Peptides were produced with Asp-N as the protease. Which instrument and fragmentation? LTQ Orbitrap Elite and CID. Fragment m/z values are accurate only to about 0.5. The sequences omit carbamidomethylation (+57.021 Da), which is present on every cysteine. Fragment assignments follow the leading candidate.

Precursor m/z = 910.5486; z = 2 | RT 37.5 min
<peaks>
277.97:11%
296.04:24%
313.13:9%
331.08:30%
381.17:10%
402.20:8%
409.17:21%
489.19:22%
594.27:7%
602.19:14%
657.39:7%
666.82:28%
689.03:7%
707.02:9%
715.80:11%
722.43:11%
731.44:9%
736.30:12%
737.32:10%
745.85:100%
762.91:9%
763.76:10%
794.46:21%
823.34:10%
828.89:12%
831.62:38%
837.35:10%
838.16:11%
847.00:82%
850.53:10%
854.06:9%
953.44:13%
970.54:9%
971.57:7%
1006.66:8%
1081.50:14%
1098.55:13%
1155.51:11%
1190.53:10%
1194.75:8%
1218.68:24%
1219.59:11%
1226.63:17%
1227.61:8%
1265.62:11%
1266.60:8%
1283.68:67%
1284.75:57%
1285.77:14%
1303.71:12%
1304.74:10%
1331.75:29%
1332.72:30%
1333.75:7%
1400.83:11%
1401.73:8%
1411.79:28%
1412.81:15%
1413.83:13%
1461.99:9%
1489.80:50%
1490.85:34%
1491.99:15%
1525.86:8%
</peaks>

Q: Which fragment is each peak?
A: 331.08 is y3 +PSK | 402.20 is y4 +A | 489.19 is y5 +S | 602.19 is y6 +I | 970.54 is y9 +RVI | 1098.55 is y10 +K | 1226.63 is y12 +GA | 1283.68 is y13 +G | 1411.79 is y14 +K | 762.91 is y15++ +L | 831.62 is y16++ +H | 296.04 is b3 +SAH | 409.17 is b4 +L | 594.27 is b6 +KG | 722.43 is b8 +GA | 850.53 is b9 +K | 1006.66 is b10 +R | 1218.68 is b12 +VI | 1331.75 is b13 +I | 1489.80 is b15 +SA | 745.85 is b15++ | 313.13 is y3-H2O | 953.44 is y9-NH3 | 277.97 is b3-H2O | 657.39 is b13-H2O++ | 1400.83 is b14-H2O | 381.17 is a4 | 1303.71 is a13 | 971.57 is y9 isotope | 1219.59 is b12 isotope | 1227.61 is y12 isotope | 1284.75 is y13 isotope | 1412.81 is y14 isotope | 1490.85 is b15 isotope

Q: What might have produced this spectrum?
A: SAHLKGGAKRVIISAPSK
Certainty: confident
Alternative assignments: none

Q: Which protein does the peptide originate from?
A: Glyceraldehyde-3-phosphate dehydrogenase 2 (gpd3, O43026), residues 109 to 126; it is shared, with other genes numbering 1.